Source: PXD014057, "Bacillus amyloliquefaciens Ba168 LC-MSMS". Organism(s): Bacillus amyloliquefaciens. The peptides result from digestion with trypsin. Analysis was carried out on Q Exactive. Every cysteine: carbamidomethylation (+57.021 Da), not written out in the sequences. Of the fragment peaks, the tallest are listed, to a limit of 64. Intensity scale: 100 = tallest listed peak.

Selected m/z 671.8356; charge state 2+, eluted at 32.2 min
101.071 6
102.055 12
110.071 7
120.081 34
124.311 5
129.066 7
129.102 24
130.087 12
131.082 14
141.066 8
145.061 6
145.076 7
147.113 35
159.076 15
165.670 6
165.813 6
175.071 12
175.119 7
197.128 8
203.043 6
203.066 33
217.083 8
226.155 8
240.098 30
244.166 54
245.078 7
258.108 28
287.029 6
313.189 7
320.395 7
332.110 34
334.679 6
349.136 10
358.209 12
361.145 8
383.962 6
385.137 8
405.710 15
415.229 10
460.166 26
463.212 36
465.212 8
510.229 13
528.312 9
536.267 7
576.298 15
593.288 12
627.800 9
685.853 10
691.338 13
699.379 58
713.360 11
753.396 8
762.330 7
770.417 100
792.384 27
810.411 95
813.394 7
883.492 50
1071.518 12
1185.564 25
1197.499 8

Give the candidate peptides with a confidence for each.
SDEQIAGNLGNPK
Probability: 99%
Next best: none

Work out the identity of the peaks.
mz,ion
147.113,y1+
244.166,y2+
358.209,y3+
415.229,y4+
528.312,y5+
699.379,y7+
770.417,y8+
883.492,y9+
203.066,b2+
332.110,b3+
460.166,b4+
129.102,y1-H2O+
130.087,y1-NH3+
226.155,y2-H2O+
753.396,y8-NH3+
175.071,a2+
129.066,int AG
217.083,int DE-CO
240.098,int EQ-H2O
245.078,int DE
258.108,int EQ
313.189,int QIA
101.071,Q immonium
102.055,E immonium
Likely also present: ASGGGGFPHLSNDK (2+, m/z 672.32): b2+ 159.076, y4+ 463.212, y5+ 576.298, y6+ 713.360, y7+ 810.411, y10+ 1071.518, y12+ 1185.564